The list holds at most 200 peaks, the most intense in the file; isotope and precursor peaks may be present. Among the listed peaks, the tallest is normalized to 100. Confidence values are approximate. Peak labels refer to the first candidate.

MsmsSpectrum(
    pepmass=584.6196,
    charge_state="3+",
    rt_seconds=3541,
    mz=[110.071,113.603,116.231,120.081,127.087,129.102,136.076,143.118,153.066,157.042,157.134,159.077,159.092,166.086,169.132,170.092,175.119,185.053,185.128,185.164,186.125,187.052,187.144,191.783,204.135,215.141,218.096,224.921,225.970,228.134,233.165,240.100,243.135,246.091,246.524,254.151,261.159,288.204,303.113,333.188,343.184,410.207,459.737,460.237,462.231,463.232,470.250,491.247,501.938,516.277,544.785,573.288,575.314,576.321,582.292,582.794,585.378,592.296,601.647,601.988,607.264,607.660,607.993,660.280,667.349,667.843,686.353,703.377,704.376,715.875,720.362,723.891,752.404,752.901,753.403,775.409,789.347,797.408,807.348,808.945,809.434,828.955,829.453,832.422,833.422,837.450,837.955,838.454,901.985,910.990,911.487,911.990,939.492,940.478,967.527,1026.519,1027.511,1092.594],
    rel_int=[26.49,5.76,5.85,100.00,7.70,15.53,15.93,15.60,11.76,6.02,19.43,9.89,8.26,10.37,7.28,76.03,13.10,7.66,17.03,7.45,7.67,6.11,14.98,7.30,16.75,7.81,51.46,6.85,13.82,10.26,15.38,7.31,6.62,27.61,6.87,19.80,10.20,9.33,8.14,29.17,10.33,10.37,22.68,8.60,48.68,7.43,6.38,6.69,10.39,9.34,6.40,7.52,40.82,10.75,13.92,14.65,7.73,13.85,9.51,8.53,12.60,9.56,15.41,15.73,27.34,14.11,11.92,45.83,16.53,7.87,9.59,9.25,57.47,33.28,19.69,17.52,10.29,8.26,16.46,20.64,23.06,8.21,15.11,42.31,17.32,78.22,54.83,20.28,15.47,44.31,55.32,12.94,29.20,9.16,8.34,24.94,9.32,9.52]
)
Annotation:
- 175.119: y1 +R
- 333.188: y3 +SA
- 462.231: y4 +E
- 575.314: y5 +L
- 703.377: y6 +Q
- 832.422: y7 +E
- 185.128: b2 +IA
- 660.280: b7
- 807.348: b8 +F
- 686.353: y6-NH3
- 343.184: y6-H2O^2+
- 254.151: b3-H2O
- 789.347: b8-H2O
- 157.134: a2
- 120.081: F immonium
- 463.232: y4 13C
- 576.321: y5 13C
- 704.376: y6 13C
- 833.422: y7 13C
Proposed sequence: IASSDADFLEQLESAR (confidence 99%)
Chemical formula: C74H118N20O29
Precursor error: -0.2 ppm
Matched intensity: 27%
Bonds covered: 9 of 15
Order not fixed by the main ion series: I1-A2, S3-D7, S14-A15
Probable second peptide in the scan: NMGTLFGLGLGLHSPLHTGTEGK/4 at m/z 585.06, with y2 204.135, b2 246.091, b3 303.113, y5 491.247, y6 592.296, y9 939.492, y10 1026.519

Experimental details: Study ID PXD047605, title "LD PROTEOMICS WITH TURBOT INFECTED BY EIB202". The sample originates from Scophthalmus maximus. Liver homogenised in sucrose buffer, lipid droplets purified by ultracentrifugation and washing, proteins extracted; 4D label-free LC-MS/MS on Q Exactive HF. Sample conditions: material: liver lipid droplets; time: 48 hours post-injection; treatment: PBS injection (control). Protein cleavage by trypsin. Instrument: Q Exactive HF; fragmentation: HCD.